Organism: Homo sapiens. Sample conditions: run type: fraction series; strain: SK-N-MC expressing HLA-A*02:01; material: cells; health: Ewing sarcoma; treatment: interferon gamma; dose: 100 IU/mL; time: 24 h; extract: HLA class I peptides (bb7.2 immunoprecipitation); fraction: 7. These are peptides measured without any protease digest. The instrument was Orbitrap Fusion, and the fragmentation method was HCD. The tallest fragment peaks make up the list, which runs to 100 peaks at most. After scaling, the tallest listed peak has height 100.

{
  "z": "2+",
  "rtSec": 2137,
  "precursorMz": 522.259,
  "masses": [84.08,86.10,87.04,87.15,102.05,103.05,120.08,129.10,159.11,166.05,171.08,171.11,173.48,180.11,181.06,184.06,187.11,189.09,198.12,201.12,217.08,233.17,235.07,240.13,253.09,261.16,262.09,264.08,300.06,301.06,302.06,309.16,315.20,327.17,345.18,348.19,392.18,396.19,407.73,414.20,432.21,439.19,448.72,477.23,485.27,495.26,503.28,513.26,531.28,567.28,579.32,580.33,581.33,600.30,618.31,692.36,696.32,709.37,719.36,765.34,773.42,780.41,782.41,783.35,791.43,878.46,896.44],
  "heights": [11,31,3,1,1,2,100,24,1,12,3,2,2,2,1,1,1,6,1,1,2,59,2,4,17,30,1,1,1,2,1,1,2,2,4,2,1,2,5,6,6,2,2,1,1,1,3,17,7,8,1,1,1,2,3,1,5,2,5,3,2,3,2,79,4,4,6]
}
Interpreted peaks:
* 84.08 = imm. K-NH3
* 86.10 = imm. L/I
* 102.05 = imm. E
* 120.08 = imm. F
* 159.11 = internal SV-CO
* 166.05 = y1
* 187.11 = internal SV
* 189.09 = y2-CH4SO
* 201.12 = internal LS
* 217.08 = internal SE
* 233.17 = a2
* 235.07 = y2-H2O
* 253.09 = y2
* 261.16 = b2
* 315.20 = internal KSV
* 327.17 = internal SEK-H2O
* 345.18 = internal SEK
* 348.19 = b3
* 392.18 = y7^2+
* 432.21 = internal SEKS
* 439.19 = y4
* 448.72 = y8^2+
* 477.23 = b4
* 503.28 = y5-CH4SO
* 513.26 = precursor-H2O^2+
* 567.28 = y5
* 692.36 = b6
* 696.32 = y6
* 719.36 = y7-CH4SO
* 765.34 = y7-H2O
* 773.42 = b7-H2O
* 783.35 = y7
* 791.43 = b7
* 878.46 = b8
* 896.44 = y8
Top hit: FLSEKSVSM(+15.99) [near certain]
Modified residues: oxidation on M9; Intensity explained: 82%; Backbone bonds with an ion: 8 of 8